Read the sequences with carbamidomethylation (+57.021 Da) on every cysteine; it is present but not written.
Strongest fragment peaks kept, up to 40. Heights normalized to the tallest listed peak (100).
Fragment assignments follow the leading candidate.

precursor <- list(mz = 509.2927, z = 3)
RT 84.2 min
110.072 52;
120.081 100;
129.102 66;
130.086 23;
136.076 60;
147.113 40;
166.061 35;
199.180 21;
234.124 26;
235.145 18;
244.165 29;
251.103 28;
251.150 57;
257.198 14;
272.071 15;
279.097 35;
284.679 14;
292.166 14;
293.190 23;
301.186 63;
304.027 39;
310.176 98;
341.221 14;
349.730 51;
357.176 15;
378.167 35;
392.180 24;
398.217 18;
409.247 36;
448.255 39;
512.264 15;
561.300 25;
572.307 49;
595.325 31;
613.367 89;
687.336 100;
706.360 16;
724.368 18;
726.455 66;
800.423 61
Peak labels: 687.336 -> y5, 310.176 -> y2, 613.367 -> b6, 129.102 -> b2++, 726.455 -> b7, 800.423 -> y6, 136.076 -> Y immonium, 572.307 -> y4, 147.113 -> y1, 448.255 -> y7-H2O++, 409.247 -> y3, 279.097 -> internal-DY, 378.167 -> internal-DYV, 251.103 -> internal-DY-CO, 392.180 -> internal-IDY, 130.086 -> y1-NH3, 357.176 -> internal-DIGA, 257.198 -> b2, 292.166 -> y2-H2O
ID: KKDIGALIDYVYK
Confidence in the match: 0.99
Molecular formula: C72H116N16O20
Theoretical neutral mass: 1524.8552 Da
Precursor error: +0.7 ppm
Bond coverage: 8 of 12
Protein match: Multifunctional fusion protein (rpoB, A0ABN0B7Z4)
Residues: 1974-1986
Organism: Helicobacter cinaedi

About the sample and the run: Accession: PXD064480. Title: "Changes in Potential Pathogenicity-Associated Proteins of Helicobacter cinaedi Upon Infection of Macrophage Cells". The sample analysed here came from Helicobacter cinaedi CCUG 18818 = ATCC BAA-847. Bacterial cells lysed in SDS/urea, reduced with DTT, alkylated with iodoacetamide, trypsin digested, StageTip desalted; nanoLC on 50 cm C18 column, Q Exactive HF-X DDA top-15 HCD; Mascot and X! Tandem search. Recorded for this sample: strain: ATCC BAA-847. The sample was digested using trypsin.